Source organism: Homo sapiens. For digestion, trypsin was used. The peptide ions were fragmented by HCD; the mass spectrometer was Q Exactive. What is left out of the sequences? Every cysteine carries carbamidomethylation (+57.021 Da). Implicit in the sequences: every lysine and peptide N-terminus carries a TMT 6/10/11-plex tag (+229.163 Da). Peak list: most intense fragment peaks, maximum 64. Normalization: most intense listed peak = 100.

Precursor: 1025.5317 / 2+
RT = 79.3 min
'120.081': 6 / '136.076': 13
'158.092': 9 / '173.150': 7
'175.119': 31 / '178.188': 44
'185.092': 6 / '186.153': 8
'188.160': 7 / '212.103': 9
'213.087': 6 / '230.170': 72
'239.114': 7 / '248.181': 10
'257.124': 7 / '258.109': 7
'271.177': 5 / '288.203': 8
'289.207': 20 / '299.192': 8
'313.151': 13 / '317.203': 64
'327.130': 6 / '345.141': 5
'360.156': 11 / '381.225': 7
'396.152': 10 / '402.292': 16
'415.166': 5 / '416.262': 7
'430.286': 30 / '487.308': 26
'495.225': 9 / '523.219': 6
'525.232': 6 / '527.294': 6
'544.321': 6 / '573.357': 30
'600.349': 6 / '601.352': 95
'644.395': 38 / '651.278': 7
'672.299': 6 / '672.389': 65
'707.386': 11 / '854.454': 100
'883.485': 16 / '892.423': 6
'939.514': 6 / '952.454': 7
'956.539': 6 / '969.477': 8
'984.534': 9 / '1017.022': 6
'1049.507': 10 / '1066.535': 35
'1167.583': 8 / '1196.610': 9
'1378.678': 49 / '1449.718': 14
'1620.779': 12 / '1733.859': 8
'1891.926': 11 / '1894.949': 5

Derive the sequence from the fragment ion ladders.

Since the precursor at m/z 1025.5317 has charge 2+, its neutral mass is 2049.049 Da.

y series, C-terminal residue first, counted from water plus a proton (19.018):
y1 175.119: +156.101 = R
y2 288.203: +113.084 = L/I
y3 416.262: +128.059 = Q
y4 544.321: +128.059 = Q
y5 707.386: +163.065 = Y
y6 854.454: +147.068 = F
y7 969.477: +115.023 = D
y8 1066.535: +97.058 = P
y9 1167.583: +101.048 = T
y11 1378.678: +211.095 = a gap that fits N + P (order open)
y12 1449.718: +71.040 = A
y14 1620.779: +171.061 = a gap that fits G + N (order open)
y15 1733.859: +113.080 = L/I
Remainder from the last y ion to MH+: 316.20 = S with the terminal +229.16

b series, N-terminal residue first, counted from a proton (1.007):
b1 317.203: +316.196 = S with the terminal +229.16
b2 430.286: +113.083 = L/I
b3 487.308: +57.022 = G
b4 601.352: +114.044 = N
b5 672.389: +71.037 = A
b7 883.485: +211.096 = a gap that fits N + P (order open)
b8 984.534: +101.049 = T
b10 1196.610: +212.076 = a gap that fits D + P (order open)

The steps fix SLGNA[211.096]TPDFYQQLR, where a mass stands for residues that they leave open. L = Leu or Ile.

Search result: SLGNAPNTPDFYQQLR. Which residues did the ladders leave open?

The gap of 211.096 is PN, calculated 211.096.
The whole peptide comes to 2049.048 Da, against 2049.049 measured.

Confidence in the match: high
What each peak is:
* 120.08 = immonium F
* 136.08 = immonium Y
* 158.09 = y1-NH3
* 175.12 = y1
* 185.09 = int(PD-CO)
* 212.10 = int(PN)
* 213.09 = int(PD)
* 230.17 = intact tag
* 257.12 = int(QQ)
* 271.18 = y2-NH3
* 288.20 = y2
* 289.21 = a1
* 313.15 = int(PNT)
* 317.20 = b1
* 360.16 = int(PDF)
* 402.29 = a2
* 416.26 = y3
* 430.29 = b2
* 487.31 = b3
* 523.22 = int(PDFY)
* 525.23 = int(PNTPD)
* 527.29 = y4-NH3
* 544.32 = y4
* 573.36 = a4
* 601.35 = b4
* 644.40 = a5
* 651.28 = int(PDFYQ)
* 672.30 = int(PNTPDF)
* 672.39 = b5
* 707.39 = y5
* 854.45 = y6
* 883.49 = b7
* 952.45 = y7-NH3
* 956.54 = a8
* 969.48 = y7
* 984.53 = b8
* 1017.02 = precursor-NH3²⁺
* 1049.51 = y8-NH3
* 1066.54 = y8
* 1167.58 = y9
* 1196.61 = b10
* 1378.68 = y11
* 1449.72 = y12
* 1620.78 = y14
* 1733.86 = y15